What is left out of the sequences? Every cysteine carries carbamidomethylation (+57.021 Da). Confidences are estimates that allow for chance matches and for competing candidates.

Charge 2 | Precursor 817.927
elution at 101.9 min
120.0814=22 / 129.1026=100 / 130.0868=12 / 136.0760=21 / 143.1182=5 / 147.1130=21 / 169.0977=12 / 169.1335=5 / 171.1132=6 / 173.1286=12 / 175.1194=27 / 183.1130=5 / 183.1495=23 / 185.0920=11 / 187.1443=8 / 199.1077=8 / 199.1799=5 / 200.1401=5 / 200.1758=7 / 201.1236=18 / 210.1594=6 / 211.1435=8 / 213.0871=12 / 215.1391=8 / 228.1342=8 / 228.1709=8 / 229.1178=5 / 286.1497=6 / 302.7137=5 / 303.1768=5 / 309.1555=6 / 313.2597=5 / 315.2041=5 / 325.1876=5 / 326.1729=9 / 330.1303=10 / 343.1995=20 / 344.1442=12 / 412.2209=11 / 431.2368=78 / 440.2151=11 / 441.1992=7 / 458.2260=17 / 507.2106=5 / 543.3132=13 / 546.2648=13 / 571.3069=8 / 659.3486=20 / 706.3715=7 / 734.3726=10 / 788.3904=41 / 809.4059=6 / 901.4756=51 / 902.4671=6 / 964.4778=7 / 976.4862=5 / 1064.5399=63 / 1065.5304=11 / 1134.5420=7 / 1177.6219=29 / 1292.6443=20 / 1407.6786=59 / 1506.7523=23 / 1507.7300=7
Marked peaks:
175.1194 y1
303.1768 y2
431.2368 y4
546.2648 y5
659.3486 y6
788.3904 y7
901.4756 y8
1064.5399 y9
1177.6219 y10
1292.6443 y11
1407.6786 y12
1506.7523 y13
228.1709 b2
343.1995 b3
458.2260 b4
571.3069 b5
734.3726 b6
286.1497 y2-NH3
210.1594 b2-H2O
211.1435 b2-NH3
325.1876 b3-H2O
326.1729 b3-NH3
440.2151 b4-H2O
441.1992 b4-NH3
200.1758 a2
315.2041 a3
543.3132 a5
809.4059 precursor-NH3²⁺
201.1236 internal DL-CO
229.1178 internal DL
330.1303 internal VDD
344.1442 internal DDL
507.2106 internal DDLY
136.0760 immonium Y
Likeliest peptide: KVDDLYLELDGAQR (confidence 0.99)
Modified residues: none | Calculated monoisotopic mass: 1633.8312 Da | Cleavages seen: 12 of 13 | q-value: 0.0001 | Protein match: Myosin-2 (myo-2, P12845) | Position in protein: 1475-1488 | Order not fixed by the main ion series: G11-A12

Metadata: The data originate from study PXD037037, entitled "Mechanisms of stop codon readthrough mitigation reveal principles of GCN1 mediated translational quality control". Organisms in this study: Caenorhabditis elegans and Homo sapiens. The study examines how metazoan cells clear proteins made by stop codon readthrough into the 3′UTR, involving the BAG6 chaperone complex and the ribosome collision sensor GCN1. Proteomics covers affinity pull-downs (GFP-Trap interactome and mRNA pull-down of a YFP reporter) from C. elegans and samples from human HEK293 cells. Digestion of the proteins employed trypsin. MS instrument: Q Exactive HF | fragmentation: HCD.